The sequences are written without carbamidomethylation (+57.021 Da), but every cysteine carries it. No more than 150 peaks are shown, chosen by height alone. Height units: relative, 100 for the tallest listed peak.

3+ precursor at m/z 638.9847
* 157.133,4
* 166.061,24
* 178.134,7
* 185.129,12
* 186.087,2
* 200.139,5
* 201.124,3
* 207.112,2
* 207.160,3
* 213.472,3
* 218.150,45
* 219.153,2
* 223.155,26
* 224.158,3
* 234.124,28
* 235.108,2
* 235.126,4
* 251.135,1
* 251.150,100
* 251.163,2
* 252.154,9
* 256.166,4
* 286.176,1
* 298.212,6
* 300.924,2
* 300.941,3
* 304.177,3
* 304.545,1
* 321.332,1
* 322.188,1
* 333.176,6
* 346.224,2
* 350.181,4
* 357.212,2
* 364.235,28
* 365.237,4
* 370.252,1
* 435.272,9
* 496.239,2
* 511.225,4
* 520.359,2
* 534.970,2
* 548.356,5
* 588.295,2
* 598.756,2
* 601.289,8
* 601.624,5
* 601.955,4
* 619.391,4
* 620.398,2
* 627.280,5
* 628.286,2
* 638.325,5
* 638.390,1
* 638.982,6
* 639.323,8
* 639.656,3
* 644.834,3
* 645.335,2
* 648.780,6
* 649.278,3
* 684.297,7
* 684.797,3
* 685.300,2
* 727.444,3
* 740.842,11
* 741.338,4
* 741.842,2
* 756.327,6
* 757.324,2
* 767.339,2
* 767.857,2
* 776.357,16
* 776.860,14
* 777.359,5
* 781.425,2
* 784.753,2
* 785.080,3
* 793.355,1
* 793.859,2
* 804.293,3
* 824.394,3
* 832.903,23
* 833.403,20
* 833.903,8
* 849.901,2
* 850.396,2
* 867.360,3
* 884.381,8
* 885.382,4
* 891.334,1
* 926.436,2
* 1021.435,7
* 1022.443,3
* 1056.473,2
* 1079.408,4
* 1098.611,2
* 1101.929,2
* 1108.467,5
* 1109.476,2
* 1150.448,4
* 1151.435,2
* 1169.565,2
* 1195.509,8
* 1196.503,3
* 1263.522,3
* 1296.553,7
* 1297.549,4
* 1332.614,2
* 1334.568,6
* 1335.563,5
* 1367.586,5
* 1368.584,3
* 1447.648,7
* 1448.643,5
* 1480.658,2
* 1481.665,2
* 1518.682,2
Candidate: LHIALATSSHQEMYDAK
Probability correct: 0.99
Also possible: none
Modified residues: none
Mass error: +0.9 ppm
Cleavages seen: 15 of 16
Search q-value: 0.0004
Precursor neutral mass: 1913.932 Da
Peaks accounted for: internal-IA-CO 157.133; internal-IA 185.129; y2-H2O 200.139; y2-NH3 201.124; y2 218.150; y2 isotope 219.153; a2 223.155; a2 isotope 224.158; b2 251.150; b2 isotope 252.154; internal-ALA 256.166; internal-LAT 286.176; internal-IAL 298.212; internal-HIA 322.188; y3 333.176; b3-H2O 346.224; internal-ALAT 357.212; b3 364.235; b3 isotope 365.237; b4 435.272; y4 496.239; y8^2 511.225; a5 520.359; b5 548.356; y16^3 601.289; y16^3 isotope 601.624; y16^3 2nd isotope 601.955; b6 619.391; b6 isotope 620.398; y5 627.280; y5 isotope 628.286; p^3 638.982; b12^2 644.834; b12^2 isotope 645.335; y11^2 648.780; y11^2 isotope 649.278; y12^2 684.297; y12^2 isotope 684.797; y12^2 2nd isotope 685.300; y13^2 740.842; y13^2 isotope 741.338; y13^2 2nd isotope 741.842; y6 756.327; y6 isotope 757.324; y14^2 776.357; y14^2 isotope 776.860; y14^2 2nd isotope 777.359; y15-NH3^2 824.394; y15^2 832.903; y15^2 isotope 833.403; y15^2 2nd isotope 833.903; y7-NH3 867.360; y7 884.381; y7 isotope 885.382; y8 1021.435; y8 isotope 1022.443; y9 1108.467; y9 isotope 1109.476; y10 1195.509; y10 isotope 1196.503; y11 1296.553; y11 isotope 1297.549; y12 1367.586; y12 isotope 1368.584; y13 1480.658; y13 isotope 1481.665

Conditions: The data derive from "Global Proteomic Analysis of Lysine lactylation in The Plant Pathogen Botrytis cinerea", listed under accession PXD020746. Proteome-wide survey of lysine lactylation in the necrotrophic plant pathogen Botrytis cinerea. Mycelial proteins from a pooled set of cultures were digested, lactylated peptides were enriched with a pan anti-lactyllysine antibody and identified by LC-MS/MS; there is no comparison between conditions. Conditions of this sample: organism: Botrytis cinerea; strain: B05.10; material: mycelium; genotype: wild type; medium: YEPD; extract: anti-lactyllysine enriched tryptic peptides. Protease used: trypsin. Which instrument and fragmentation? Q Exactive HF and HCD.